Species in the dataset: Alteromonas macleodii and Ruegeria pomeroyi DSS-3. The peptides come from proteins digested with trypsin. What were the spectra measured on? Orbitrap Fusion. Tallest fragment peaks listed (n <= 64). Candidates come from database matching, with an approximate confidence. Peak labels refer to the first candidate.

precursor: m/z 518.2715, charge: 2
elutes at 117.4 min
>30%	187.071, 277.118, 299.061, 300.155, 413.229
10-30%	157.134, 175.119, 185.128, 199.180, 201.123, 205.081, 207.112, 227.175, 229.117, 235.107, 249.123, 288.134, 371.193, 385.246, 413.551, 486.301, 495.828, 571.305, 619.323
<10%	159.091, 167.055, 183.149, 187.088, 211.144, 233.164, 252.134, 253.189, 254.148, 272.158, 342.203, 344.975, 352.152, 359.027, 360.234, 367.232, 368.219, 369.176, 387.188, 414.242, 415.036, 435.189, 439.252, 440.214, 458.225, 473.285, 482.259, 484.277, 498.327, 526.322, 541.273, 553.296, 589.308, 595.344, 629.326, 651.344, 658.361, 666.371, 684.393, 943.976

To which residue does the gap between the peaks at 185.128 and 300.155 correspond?
The gap comes to 115.027. The residue that fits is aspartate (D), residue mass 115.027.

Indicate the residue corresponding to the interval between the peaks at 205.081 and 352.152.
The two peaks differ by 147.071; this matches phenylalanine (F), residue mass 147.068.

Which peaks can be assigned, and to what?
205.08 (y2 +EG), 352.15 (y3 +F), 185.13 (b2 +LA), 300.16 (b3 +D), 526.32 (b5 +LI), 684.39 (b7 +AS), 187.07 (y2-H2O), 157.13 (a2), 272.16 (a3), 498.33 (a5), 342.20 (internal-DLI), 385.25 (internal-LIAS), 435.19 (internal-ASFE)

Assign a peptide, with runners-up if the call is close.
1. LADLIASFEG (confident, 98%)